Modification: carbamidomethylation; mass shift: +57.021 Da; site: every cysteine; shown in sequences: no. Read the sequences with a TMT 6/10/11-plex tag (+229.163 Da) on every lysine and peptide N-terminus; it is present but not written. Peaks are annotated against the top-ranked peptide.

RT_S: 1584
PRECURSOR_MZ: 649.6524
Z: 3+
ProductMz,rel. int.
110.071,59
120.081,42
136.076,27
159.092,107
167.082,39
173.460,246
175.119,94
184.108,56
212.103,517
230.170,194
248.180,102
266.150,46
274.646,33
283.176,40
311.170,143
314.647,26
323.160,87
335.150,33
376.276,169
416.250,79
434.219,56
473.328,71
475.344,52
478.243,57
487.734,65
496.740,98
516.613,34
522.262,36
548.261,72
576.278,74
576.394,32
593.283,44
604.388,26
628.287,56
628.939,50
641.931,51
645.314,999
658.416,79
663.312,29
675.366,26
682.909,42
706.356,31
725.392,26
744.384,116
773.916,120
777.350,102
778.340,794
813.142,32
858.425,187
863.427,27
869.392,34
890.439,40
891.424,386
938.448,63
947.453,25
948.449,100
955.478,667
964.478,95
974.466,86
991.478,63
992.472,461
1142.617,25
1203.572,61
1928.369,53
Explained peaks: W immonium at 159.092; y1 at 175.119; int PN-CO at 184.108; int PN at 212.103; intact tag at 230.170; int PNV at 311.170; y5-NH3 2+ at 314.647; y5 2+ at 323.160; y2 at 335.150; b1 at 416.250; y3 at 434.219; y8 2+ at 478.243; y4 at 548.261; b2 at 576.278; y5-NH3 at 628.287; y5 at 645.314; b3 at 663.312; y6 at 744.384; b4 at 778.340; y7 at 858.425; a5 at 863.427; b5 at 891.424; y8-NH3 at 938.448; y8 at 955.478; a6 at 964.478; b6-H2O at 974.466; b6 at 992.472; b8 at 1203.572
Plausible peptides:
1. WCSN(deam)LTPNVPNVCR 99%
Modifications: deamidation on N4
Monoisotopic mass: 1945.9341 Da
Precursor mass error: +0.6 ppm
Matched intensity: 72%
Bond coverage: 13 of 13
Protein: Sperm acrosome membrane-associated protein 3 (SPACA3, Q8IXA5)
Location: 150-163
Organism: Homo sapiens
Precursor neutral mass: 1945.935 Da
Order taken from the database: none

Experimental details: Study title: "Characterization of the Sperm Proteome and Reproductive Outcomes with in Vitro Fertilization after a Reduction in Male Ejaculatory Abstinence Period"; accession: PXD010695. Sample from Homo sapiens. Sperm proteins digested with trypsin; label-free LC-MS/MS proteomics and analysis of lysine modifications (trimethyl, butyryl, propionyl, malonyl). Recorded for this sample: material: sperm from semen; clinical group: normal. Proteins were proteolysed with trypsin. Tandem mass spectra were obtained on Orbitrap Fusion by means of HCD fragmentation.